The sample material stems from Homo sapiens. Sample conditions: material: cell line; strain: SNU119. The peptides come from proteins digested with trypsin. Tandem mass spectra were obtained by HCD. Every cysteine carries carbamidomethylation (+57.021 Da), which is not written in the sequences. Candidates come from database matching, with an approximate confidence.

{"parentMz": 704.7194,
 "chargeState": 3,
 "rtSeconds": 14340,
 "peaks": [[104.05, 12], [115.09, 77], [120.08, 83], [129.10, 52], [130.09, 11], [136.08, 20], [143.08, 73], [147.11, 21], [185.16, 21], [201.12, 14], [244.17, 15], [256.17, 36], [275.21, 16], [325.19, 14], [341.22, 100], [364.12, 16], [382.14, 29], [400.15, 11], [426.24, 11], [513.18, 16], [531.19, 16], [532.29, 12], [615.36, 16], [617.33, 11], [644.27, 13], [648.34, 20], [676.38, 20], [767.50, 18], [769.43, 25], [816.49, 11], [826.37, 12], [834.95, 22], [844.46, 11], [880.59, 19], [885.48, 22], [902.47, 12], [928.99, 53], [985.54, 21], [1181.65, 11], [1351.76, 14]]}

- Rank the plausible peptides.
  1. [Carbamyl]-VISTMSVGIDHLALDEIKK (99%)

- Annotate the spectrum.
  104.05: immonium M, 115.09: a1+, 129.10: y1-H2O+, 130.09: y1-NH3+, 143.08: b1+, 147.11: y1+, 201.12: internal IS, 256.17: b2+, 275.21: y2+, 325.19: b3-H2O+, 426.24: b4-H2O+, 676.38: y12++, 769.43: y14++, 816.49: y7+, 834.95: y15++, 885.48: y16++, 928.99: y17++, 985.54: y18++, 1181.65: y10+, 1351.76: y12+

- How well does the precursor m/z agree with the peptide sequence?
  By calculation the m/z is 704.7172, which means an error of +3.2 ppm.

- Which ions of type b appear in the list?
  b1 and b2.

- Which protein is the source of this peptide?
  Glyoxylate reductase/hydroxypyruvate reductase (GRHPR, Q9UBQ7), residues 77 to 95.

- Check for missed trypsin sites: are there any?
  The peptide has 1, after K18.